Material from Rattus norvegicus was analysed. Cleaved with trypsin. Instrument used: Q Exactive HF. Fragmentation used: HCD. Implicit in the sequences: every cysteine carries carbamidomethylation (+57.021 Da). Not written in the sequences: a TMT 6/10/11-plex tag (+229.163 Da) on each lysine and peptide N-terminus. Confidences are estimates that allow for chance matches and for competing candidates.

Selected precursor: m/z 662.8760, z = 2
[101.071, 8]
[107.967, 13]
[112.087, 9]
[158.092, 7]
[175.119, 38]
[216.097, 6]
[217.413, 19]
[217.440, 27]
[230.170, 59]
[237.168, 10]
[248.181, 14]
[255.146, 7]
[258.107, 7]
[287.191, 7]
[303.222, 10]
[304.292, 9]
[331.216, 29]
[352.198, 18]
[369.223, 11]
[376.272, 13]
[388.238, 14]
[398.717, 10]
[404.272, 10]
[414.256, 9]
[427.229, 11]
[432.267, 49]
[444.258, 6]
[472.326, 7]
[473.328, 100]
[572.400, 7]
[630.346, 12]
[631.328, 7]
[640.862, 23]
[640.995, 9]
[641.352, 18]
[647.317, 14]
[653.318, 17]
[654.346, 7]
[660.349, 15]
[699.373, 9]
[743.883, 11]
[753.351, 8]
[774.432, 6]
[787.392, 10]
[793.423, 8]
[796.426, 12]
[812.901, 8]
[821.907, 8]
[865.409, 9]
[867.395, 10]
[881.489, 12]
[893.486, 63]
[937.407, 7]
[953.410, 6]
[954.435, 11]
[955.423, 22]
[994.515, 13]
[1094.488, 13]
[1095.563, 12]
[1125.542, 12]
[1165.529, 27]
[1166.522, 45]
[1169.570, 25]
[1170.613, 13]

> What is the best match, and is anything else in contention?
TTPPPSAPTAR
Reliability: very high

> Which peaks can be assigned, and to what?
893.486 y9
230.170 whole tag
432.267 b2
175.119 y1
331.216 b1
994.515 y10
881.489 b7
796.426 y8
427.229 y4-17
404.272 a2
303.222 a1
398.717 y8^2
414.256 b2-18
112.087 imm. R-17
699.373 y7
158.092 y1-17
444.258 y4

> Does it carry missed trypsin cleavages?
Missed cleavages: none.

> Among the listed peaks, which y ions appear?
y1, y4, y7, y8, y9 and y10.

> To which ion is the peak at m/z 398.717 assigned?
Peak m/z 398.717 -> y8^2: the last 8 residues (PPSAPTAR), charge 2+.

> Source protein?
Rho GTPase-activating protein 21 (Arhgap21, A0A8I6GDA1), residues 321 to 331.